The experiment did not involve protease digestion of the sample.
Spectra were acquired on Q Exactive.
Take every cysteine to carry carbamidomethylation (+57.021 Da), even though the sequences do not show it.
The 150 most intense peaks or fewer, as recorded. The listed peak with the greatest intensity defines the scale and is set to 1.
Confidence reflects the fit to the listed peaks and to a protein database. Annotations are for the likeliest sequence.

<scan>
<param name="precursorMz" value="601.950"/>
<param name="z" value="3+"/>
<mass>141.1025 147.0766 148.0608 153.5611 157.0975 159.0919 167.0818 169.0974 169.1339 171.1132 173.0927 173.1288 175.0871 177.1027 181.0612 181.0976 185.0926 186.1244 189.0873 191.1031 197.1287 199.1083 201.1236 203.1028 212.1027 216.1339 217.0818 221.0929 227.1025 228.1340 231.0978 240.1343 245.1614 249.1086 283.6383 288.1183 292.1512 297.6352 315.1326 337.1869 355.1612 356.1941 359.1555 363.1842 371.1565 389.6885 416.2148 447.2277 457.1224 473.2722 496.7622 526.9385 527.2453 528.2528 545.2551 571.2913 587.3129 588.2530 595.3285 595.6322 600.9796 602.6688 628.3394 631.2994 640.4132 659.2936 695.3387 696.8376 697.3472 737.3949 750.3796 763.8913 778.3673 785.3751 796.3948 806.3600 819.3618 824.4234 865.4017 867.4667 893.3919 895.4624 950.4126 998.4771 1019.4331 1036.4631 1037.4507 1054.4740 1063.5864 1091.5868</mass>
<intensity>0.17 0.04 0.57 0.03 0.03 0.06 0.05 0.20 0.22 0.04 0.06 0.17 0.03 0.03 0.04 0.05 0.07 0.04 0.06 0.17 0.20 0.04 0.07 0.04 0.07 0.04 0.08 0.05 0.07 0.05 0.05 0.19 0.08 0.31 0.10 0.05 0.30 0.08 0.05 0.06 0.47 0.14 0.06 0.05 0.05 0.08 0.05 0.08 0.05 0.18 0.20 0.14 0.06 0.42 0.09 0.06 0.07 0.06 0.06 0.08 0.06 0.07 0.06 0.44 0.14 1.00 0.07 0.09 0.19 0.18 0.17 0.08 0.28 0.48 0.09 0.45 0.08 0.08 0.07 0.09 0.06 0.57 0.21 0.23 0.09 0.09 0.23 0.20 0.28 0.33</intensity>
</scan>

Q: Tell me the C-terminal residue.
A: Glutamate (E)

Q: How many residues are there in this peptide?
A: The peptide has 16 residues.

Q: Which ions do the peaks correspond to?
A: 148.0608 (y1 +E); 249.1086 (y2 +T); 998.4771 (y9); 528.2528 (b5); 659.2936 (b6 +M); 806.3600 (b7 +F); 893.3919 (b8 +S); 950.4126 (b9 +G); 1037.4507 (b10 +S); 696.8376 (b13²⁺ +KIN); 778.3673 (b14²⁺ +Y); 231.0978 (y2-H2O); 1019.4331 (b10-H2O); 631.2994 (b12-NH3²⁺); 865.4017 (a8)

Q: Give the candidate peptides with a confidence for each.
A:
1. AARDNMFSGSKINYTE (secure)